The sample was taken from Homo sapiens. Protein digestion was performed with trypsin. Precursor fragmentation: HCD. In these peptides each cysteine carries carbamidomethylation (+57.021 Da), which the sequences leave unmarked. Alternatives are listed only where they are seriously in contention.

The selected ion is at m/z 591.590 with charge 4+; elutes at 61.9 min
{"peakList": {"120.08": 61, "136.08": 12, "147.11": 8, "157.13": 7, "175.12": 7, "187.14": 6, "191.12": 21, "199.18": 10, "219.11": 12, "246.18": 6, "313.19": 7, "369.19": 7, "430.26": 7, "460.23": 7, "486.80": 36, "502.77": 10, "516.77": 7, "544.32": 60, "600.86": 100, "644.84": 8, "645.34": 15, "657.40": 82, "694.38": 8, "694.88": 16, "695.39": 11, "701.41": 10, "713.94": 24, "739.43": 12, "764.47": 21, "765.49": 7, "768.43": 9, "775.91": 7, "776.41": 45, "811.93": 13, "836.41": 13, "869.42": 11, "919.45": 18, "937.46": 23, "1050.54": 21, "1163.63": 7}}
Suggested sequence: FNAREFATLIIDILSEAKRR
Probability: 0.99
Also possible: none found
Modified residues: none
Explained intensity: 71%
Cleavages seen: 10 of 19
From protein: ARF GTPase-activating protein GIT1 (GIT1, Q9Y2X7)
Residues: 335-354
Species: Homo sapiens
Annotated peaks: [(120.08, "imm F"), (175.12, "y1+"), (191.12, "int FA-CO"), (219.11, "int FA"), (430.26, "y7++"), (460.23, "b8-H2O++"), (486.80, "y8++"), (516.77, "b9-H2O++"), (544.32, "y9++"), (600.86, "y10++"), (657.40, "y11++"), (701.41, "y18+++"), (713.94, "y12++"), (739.43, "y19+++"), (764.47, "y13++"), (836.41, "b7+"), (919.45, "b8-H2O+"), (937.46, "b8+"), (1050.54, "b9+"), (1163.63, "b10+")]